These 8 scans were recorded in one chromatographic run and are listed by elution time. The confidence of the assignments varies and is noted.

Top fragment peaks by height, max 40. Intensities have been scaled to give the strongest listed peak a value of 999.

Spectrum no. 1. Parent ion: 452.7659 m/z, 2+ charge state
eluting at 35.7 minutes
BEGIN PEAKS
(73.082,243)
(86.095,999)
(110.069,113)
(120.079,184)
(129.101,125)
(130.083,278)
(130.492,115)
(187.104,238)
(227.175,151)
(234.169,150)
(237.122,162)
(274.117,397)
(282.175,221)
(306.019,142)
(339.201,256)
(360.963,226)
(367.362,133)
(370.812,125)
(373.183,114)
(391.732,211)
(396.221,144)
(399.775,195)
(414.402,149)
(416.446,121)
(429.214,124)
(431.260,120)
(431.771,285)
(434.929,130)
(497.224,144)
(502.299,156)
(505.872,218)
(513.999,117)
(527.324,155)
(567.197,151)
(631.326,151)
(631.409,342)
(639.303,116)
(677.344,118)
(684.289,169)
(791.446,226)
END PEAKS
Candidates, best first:
1. IC[Carbamidomethyl]VK[Carbamyl]TLK, probability 0.75
2. IC[Carbamidomethyl]VKTLK[Carbamyl], probability 0.05
3. something unlisted, probability 0.20
Positional isomers that this scan does not fully resolve.
Matched peaks (top candidate): imm(L/I) = 86.095, y_1-H2O = 129.101, y_1-NH3 = 130.083, b_2 = 274.117, b_3 = 373.183, y_6²⁺ = 396.221, y_5 = 631.409, y_6 = 791.446

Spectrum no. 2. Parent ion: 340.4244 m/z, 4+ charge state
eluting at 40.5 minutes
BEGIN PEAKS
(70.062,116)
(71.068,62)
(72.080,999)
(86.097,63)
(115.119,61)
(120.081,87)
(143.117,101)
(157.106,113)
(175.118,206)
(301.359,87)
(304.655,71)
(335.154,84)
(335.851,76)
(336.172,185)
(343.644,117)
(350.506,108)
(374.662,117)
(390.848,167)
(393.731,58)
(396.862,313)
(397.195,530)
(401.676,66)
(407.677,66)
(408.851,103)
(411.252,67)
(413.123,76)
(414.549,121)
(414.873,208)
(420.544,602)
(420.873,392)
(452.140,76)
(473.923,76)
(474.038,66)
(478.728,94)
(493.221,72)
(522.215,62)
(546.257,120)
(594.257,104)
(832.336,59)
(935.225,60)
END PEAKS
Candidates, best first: not identified

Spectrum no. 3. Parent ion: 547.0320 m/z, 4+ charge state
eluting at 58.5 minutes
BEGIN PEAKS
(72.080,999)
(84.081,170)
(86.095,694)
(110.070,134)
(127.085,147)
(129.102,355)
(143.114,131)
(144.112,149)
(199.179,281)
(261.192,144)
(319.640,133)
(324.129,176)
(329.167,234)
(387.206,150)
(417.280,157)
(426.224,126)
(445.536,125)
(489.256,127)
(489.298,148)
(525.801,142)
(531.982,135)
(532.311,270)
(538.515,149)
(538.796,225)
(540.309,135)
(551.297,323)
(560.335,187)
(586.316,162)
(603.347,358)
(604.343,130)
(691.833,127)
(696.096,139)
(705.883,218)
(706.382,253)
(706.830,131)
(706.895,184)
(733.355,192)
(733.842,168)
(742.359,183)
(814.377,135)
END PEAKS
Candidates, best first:
1. GTHFEIEVKPEDTVADVK[Carbamyl]K, probability 0.30
2. GTHFEIEVKPEDTVADVKK[Carbamyl], probability 0.05
3. something unlisted, probability 0.65
Positional isomers that this scan does not fully resolve.
Matched peaks (top candidate): imm(V) = 72.080, imm(K-NH3) = 84.081, imm(L/I) = 86.095, imm(H) = 110.070, y_1-H2O = 129.102, y_3 = 417.280, y_4 = 532.311, y_5-NH3 = 586.316, y_5 = 603.347, b_12²⁺ = 691.833, b_13-H2O²⁺ = 733.355, b_13-NH3²⁺ = 733.842, b_13²⁺ = 742.359, b_7 = 814.377

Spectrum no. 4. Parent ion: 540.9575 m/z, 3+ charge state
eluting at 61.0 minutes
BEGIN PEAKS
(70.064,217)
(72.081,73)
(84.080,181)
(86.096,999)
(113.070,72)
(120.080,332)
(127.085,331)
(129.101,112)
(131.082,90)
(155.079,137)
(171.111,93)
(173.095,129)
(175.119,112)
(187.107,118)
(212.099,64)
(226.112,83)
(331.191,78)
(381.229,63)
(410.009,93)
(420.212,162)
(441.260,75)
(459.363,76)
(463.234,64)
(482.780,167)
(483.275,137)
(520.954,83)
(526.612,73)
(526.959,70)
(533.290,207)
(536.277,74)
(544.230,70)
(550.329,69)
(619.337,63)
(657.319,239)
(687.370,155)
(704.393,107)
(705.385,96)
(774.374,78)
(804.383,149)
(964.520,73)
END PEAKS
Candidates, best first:
1. KGNDEIFIK[Carbamyl]LGSEK, probability 0.40
2. something unlisted, probability 0.60
Matched peaks: imm(K-NH3) = 84.080, imm(L/I) = 86.096, imm(F) = 120.080, y_1-H2O = 129.101, int LG = 171.111, y_3-H2O²⁺ = 173.095, y_4 = 420.212, y_8²⁺ = 482.780, y_5 = 533.290, b_9-NH3²⁺ = 536.277, b_5 = 544.230, b_6 = 657.319, y_6-NH3 = 687.370, y_6 = 704.393, b_7 = 804.383

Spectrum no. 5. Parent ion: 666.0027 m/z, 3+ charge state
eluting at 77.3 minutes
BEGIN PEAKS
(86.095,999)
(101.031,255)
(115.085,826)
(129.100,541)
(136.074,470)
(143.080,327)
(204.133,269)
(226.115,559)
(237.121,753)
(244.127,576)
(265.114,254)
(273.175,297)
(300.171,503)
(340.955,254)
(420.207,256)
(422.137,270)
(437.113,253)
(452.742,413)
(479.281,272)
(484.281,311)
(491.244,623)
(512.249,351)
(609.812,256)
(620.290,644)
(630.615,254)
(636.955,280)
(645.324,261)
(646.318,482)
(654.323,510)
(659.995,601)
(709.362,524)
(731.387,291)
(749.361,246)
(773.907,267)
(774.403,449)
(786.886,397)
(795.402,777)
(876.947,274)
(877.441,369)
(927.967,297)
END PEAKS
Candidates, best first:
1. AATYEEIKDAIK[Carbamyl]EASEGK, probability 0.50
2. AATYEEIK[Carbamyl]DAIKEASEGK, probability 0.35
Positional isomers that this scan does not fully resolve.
Matched peaks (top candidate): imm(L/I) = 86.095, a_2 = 115.085, y_1-H2O = 129.100, imm(Y) = 136.074, b_2 = 143.080, y_2 = 204.133, b_3-H2O = 226.115, y_5-H2O²⁺ = 237.121, b_3 = 244.127, y_4 = 420.207, y_8²⁺ = 452.742, y_5 = 491.244, y_11²⁺ = 609.812, y_6 = 620.290, parent-H2O³⁺ = 659.995, y_14-NH3²⁺ = 786.886, y_14²⁺ = 795.402, y_15²⁺ = 876.947, y_15²⁺+i = 877.441

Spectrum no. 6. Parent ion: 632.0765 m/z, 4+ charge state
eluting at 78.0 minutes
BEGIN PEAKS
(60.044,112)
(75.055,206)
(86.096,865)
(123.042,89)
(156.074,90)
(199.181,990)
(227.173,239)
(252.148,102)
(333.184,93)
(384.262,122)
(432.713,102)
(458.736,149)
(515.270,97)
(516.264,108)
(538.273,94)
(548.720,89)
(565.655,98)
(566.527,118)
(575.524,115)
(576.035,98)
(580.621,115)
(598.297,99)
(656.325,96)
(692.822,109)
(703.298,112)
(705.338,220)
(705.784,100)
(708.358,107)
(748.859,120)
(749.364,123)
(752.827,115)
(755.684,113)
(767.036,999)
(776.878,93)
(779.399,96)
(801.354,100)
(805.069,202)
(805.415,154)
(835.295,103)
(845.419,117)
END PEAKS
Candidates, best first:
1. LIGQFNYHHTIGDIHAFIDASR, probability 0.90
Precursor error: +6.2 ppm
Cleavages seen: 10 of 21
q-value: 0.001
Order not fixed by the main ion series: G3-Q4, N6-Y7, H9-D13, F17-D19, A20-R22
Matched peaks: imm(S) = 60.044, imm(L/I) = 86.096, a_2 = 199.181, b_2 = 227.173, y_3 = 333.184, y_8²⁺ = 458.736, y_9²⁺ = 515.270, y_20⁴⁺ = 575.524, y_17³⁺ = 656.325, y_18³⁺ = 705.338, y_6 = 708.358, b_13²⁺ = 748.859, b_13²⁺+i = 749.364, y_20³⁺ = 767.036, y_14²⁺ = 776.878, y_7 = 779.399, b_14²⁺ = 805.415, y_15²⁺ = 845.419

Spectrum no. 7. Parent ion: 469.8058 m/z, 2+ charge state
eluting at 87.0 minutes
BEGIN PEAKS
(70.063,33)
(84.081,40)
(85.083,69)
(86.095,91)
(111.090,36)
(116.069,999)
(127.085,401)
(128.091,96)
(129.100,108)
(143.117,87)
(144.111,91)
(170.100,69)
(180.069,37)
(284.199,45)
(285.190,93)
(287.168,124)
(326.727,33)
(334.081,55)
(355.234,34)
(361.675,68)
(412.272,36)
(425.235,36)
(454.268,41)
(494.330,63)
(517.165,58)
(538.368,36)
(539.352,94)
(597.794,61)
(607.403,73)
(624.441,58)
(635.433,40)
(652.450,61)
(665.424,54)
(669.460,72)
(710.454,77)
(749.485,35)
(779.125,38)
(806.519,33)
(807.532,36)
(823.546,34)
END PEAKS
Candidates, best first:
1. IGLALALK[Carbamyl]P, probability 0.70
2. LGLALALK[Carbamyl]P, probability 0.20
The sequence fits with Ile and with Leu.
Matched peaks (top candidate): imm(P) = 70.063, imm(L/I) = 86.095, y_1 = 116.069, a_2 = 143.117, b_3 = 284.199, int LK[Carbamyl] = 285.190, y_2 = 287.168, b_4 = 355.234, b_8²⁺ = 412.272, y_4-NH3 = 454.268, b_6 = 539.352, a_7 = 624.441, b_7 = 652.450, b_8-NH3 = 806.519, b_8 = 823.546

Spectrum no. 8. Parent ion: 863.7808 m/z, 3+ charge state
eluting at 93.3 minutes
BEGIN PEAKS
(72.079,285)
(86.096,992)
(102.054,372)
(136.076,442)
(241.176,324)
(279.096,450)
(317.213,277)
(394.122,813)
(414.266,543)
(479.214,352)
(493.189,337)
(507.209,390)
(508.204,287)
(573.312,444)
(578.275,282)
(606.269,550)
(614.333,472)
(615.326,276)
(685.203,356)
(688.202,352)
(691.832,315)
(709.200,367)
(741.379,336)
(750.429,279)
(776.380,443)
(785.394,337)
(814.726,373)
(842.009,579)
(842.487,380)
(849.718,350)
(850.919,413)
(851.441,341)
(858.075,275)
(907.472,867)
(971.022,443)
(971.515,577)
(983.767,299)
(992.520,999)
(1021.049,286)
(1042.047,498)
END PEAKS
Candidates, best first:
1. YDDIVGILETDDVK[Carbamyl]DLKPLNDR, probability 0.20
2. YDDIVGILETDDVKDLK[Carbamyl]PLNDR, probability 0.15
3. something unlisted, probability 0.65
Positional isomers that this scan does not fully resolve.
Matched peaks (top candidate): imm(V) = 72.079, imm(L/I) = 86.096, imm(E) = 102.054, imm(Y) = 136.076, b_2 = 279.096, b_3 = 394.122, a_4 = 479.214, b_4 = 507.209, a_5 = 578.275, b_5 = 606.269, y_5 = 614.333, b_7 = 776.380, y_14²⁺ = 850.919, y_15²⁺ = 907.472, y_17²⁺ = 992.520, y_18²⁺ = 1042.047

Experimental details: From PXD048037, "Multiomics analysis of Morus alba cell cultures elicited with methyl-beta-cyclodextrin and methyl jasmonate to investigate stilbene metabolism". Sample organism: Morus alba. Conditions of this sample: material: suspension culture cells; extract: total protein, phenol extraction, tryptic digest. The protease here was trypsin. Which instrument and fragmentation? 6550 iFunnel Q-TOF LC/MS and CID.